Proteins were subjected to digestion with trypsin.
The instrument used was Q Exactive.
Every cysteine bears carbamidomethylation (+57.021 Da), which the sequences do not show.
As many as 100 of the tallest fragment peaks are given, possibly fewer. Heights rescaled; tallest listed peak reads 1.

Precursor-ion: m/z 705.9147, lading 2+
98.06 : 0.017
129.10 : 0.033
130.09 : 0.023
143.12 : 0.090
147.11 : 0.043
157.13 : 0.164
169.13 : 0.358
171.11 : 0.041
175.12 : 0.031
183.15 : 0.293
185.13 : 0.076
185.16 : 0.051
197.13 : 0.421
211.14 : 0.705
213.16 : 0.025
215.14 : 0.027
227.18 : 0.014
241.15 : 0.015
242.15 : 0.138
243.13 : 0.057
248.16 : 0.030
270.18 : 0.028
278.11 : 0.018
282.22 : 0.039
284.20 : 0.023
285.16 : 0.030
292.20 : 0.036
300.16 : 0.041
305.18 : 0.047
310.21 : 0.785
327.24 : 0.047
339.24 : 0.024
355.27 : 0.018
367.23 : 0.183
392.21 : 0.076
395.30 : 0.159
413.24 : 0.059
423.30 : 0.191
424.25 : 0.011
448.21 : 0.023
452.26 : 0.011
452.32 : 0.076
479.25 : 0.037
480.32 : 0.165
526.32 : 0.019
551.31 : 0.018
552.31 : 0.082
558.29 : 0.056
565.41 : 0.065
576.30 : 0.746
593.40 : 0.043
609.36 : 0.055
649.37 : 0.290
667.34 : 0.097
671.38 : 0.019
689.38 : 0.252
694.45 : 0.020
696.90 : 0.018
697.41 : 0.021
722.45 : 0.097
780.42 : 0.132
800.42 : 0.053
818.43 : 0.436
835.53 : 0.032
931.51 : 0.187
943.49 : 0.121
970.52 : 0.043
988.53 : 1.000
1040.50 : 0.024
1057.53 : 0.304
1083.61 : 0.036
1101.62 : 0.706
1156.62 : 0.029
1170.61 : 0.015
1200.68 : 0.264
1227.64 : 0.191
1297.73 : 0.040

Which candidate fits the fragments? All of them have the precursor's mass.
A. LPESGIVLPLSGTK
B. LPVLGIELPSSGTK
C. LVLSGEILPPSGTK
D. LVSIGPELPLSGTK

Answer: B

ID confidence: 99%
Peak assignments: 988.53 [y10], 310.21 [b3], 576.30 [y6], 1101.62 [y11], 211.14 [b2], 818.43 [y8], 197.13 [internal PV], 169.13 [internal PV-28], 183.15 [a2], 649.37 [y13^2+], 1200.68 [y12], 689.38 [y7], 423.30 [b4], 931.51 [y9], 367.23 [internal PVLG], 480.32 [b5], 395.30 [a4], 722.45 [b7], 143.12 [internal LG-28], 452.32 [a5], 392.21 [y4], 565.41 [a6], 413.24 [internal LGIE], 243.13 [internal IE], 558.29 [y6-18], 609.36 [internal PVLGIE], 800.42 [y8-18], 185.16 [internal VL-28], 305.18 [y3], 593.40 [b6], 147.11 [y1], 970.52 [y10-18], 300.16 [internal GIE], 171.11 [internal LG], 1297.73 [y13], 282.22 [a3], 479.25 [y5], 292.20 [b3-18], 1083.61 [y11-18], 129.10 [y1-18], 835.53 [b8], 248.16 [y2], 270.18 [internal VLG], 215.14 [internal IE-28], 213.16 [internal VL], 130.09 [y1-17], 284.20 [internal LGI], 697.41 [parent-18^2+ 13C], 694.45 [a7], 671.38 [y7-18], 696.90 [parent-18^2+], 551.31 [y11^2+]